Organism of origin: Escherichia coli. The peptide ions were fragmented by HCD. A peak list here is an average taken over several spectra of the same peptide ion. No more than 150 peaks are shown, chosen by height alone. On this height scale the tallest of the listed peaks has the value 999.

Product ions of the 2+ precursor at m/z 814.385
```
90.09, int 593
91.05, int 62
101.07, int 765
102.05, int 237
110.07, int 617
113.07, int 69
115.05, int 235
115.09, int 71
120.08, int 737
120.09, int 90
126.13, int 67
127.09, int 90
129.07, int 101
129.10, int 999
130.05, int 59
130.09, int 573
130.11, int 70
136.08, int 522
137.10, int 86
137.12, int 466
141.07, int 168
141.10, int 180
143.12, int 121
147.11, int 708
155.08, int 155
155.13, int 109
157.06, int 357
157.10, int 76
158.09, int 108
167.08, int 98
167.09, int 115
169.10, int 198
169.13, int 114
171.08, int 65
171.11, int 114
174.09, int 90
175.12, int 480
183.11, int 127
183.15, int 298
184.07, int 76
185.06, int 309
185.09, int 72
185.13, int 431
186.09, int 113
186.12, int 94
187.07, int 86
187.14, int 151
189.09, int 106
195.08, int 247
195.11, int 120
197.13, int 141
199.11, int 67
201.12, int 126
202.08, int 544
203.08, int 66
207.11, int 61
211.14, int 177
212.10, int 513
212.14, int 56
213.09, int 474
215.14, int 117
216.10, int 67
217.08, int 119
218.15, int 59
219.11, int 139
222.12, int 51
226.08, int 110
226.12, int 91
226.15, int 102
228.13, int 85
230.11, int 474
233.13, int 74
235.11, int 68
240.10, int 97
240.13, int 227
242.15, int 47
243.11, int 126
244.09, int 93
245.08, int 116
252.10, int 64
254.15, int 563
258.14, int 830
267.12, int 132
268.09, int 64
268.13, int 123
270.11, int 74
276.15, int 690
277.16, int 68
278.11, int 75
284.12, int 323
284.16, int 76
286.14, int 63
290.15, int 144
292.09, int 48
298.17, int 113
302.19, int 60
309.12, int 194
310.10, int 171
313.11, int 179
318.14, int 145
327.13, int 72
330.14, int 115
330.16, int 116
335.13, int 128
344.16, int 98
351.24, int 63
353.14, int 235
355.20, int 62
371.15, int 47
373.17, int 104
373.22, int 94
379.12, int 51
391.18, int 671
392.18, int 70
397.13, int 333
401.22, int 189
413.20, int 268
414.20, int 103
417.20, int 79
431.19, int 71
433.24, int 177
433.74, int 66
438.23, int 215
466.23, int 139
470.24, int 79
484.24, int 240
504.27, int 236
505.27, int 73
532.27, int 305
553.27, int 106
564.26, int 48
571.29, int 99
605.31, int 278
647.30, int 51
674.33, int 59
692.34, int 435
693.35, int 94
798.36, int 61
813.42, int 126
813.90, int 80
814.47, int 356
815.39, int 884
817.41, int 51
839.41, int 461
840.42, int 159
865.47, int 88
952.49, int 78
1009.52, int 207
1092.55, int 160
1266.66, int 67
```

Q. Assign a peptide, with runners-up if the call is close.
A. SNQMT[+57.0215]GLFSTIDEK
Confidence: very high, 99%

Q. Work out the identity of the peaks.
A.
mz,ion
129.10,y1-18
258.14,y2-18
101.07,immonium Q
120.08,immonium F
147.11,y1
276.15,y2
391.18,y3
130.09,y1-17
202.08,b2
839.41,y7
692.34,y6
185.06,b2-17
605.31,y5
102.05,immonium E
504.27,y4
1009.52,y9
313.11,b3-17
840.42,y7+i
330.16,internal TID
330.14,b3
373.17,y3-18
693.35,y6+i
174.09,a2
417.20,internal STID
952.49,y8
184.07,b2-18
505.27,y4+i
130.11,y1-18+i
392.18,y3+i
277.16,y2+i
203.08,b2+i
674.33,y6-18

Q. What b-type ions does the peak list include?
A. b2 and b3.

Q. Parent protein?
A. Inhibitor of vertebrate lysozyme (ivy, P0AD59), residues 103 to 116.

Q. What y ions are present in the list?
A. y1, y2, y3, y4, y5, y6, y7, y8 and y9.

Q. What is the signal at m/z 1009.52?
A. The ion y9 gives the peak at m/z 1009.52; it corresponds to the last 9 residues (GLFSTIDEK), charge 1+.